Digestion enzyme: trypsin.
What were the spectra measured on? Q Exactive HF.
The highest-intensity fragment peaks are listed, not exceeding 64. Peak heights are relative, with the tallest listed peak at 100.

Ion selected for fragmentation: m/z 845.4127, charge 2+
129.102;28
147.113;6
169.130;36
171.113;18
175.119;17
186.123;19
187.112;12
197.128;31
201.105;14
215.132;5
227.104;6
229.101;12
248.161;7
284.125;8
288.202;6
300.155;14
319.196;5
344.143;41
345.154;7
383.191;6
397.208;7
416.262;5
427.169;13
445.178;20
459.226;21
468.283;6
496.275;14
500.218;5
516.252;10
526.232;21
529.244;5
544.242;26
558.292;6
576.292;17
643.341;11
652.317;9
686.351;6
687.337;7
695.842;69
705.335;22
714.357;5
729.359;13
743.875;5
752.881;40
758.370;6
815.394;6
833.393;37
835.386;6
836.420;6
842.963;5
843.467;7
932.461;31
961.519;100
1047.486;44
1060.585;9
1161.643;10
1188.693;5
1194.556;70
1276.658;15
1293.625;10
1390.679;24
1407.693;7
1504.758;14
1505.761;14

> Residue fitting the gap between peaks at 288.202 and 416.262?
The separation is 128.060, consistent with glutamine (Q) at residue mass 128.059.

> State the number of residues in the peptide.
14 amino acid residues.

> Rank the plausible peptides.
LGEPVFDVQEC[+57.0215]QIR
Conf.: 0.99

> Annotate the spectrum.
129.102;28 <unassigned>
147.113;6 <unassigned>
169.130;36 <unassigned>
171.113;18 <b2>
175.119;17 <y1>
186.123;19 <unassigned>
187.112;12 <unassigned>
197.128;31 <int(PV)>
201.105;14 <unassigned>
215.132;5 <unassigned>
227.104;6 <int(EP)>
229.101;12 <unassigned>
248.161;7 <unassigned>
284.125;8 <int(GEP)>
288.202;6 <y2>
300.155;14 <b3>
319.196;5 <unassigned>
344.143;41 <unassigned>
345.154;7 <unassigned>
383.191;6 <int(GEPV)>
397.208;7 <b4>
416.262;5 <y3>
427.169;13 <unassigned>
445.178;20 <unassigned>
459.226;21 <int(PVFD)>
468.283;6 <a5>
496.275;14 <b5>
500.218;5 <unassigned>
516.252;10 <unassigned>
526.232;21 <unassigned>
529.244;5 <unassigned>
544.242;26 <unassigned>
558.292;6 <int(PVFDV)>
576.292;17 <y4>
643.341;11 <b6>
652.317;9 <unassigned>
686.351;6 <int(PVFDVQ)>
687.337;7 <unassigned>
695.842;69 <y11^2>
705.335;22 <y5>
714.357;5 <unassigned>
729.359;13 <unassigned>
743.875;5 <unassigned>
752.881;40 <unassigned>
758.370;6 <b7>
815.394;6 <unassigned>
833.393;37 <y6>
835.386;6 <unassigned>
836.420;6 <unassigned>
842.963;5 <unassigned>
843.467;7 <unassigned>
932.461;31 <y7>
961.519;100 <unassigned>
1047.486;44 <y8>
1060.585;9 <unassigned>
1161.643;10 <unassigned>
1188.693;5 <unassigned>
1194.556;70 <y9>
1276.658;15 <unassigned>
1293.625;10 <y10>
1390.679;24 <y11>
1407.693;7 <unassigned>
1504.758;14 <unassigned>
1505.761;14 <unassigned>

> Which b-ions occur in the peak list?
b2, b3, b4, b5, b6 and b7.

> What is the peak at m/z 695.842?
m/z 695.842: y11^2, the last 11 residues (PVFDVQECQIR), charge 2+.